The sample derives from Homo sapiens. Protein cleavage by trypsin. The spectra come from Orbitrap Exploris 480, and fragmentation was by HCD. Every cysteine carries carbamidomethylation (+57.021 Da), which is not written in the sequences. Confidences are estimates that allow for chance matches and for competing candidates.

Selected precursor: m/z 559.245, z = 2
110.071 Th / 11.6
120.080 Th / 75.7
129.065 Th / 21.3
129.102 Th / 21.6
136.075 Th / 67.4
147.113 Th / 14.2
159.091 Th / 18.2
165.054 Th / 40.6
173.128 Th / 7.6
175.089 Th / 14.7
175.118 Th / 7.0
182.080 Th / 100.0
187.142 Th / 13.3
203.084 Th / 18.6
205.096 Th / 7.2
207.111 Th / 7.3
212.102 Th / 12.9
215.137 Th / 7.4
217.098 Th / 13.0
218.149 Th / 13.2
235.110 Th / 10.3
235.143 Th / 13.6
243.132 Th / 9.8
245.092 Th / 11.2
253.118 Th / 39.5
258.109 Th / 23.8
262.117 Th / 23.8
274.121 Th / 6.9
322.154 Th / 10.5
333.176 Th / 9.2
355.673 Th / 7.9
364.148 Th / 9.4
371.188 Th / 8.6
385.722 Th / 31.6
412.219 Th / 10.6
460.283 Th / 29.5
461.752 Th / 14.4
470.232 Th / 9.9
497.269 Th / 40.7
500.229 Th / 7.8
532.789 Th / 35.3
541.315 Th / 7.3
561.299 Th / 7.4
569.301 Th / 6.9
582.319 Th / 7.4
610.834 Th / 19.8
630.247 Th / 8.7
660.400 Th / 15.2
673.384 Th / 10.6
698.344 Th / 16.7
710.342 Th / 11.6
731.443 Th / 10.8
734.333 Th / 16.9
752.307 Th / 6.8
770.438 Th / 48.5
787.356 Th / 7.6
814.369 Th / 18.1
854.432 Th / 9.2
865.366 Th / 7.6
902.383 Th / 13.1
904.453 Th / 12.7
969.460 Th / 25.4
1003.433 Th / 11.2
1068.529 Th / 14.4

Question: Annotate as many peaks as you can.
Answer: 182.080 [y1]; 253.118 [y2]; 129.065 [b2]; 258.109 [b3]; 371.188 [b4]; 500.229 [b5]; 734.333 [b7]; 865.366 [b8]; 274.121 [int. AMA]; 364.148 [int. EYA]; 136.075 [imm(Y)]

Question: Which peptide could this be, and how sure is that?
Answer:
  GAEIEYAMAY [99%]

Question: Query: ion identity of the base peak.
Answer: Ion y1 is the peak at m/z 182.080: the last residue (Y), charge 1+.

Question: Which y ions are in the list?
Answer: y1 and y2.

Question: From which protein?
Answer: Myeloid-derived growth factor (MYDGF, Q969H8), residues 114 to 123.

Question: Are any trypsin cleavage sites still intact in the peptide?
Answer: The peptide contains none.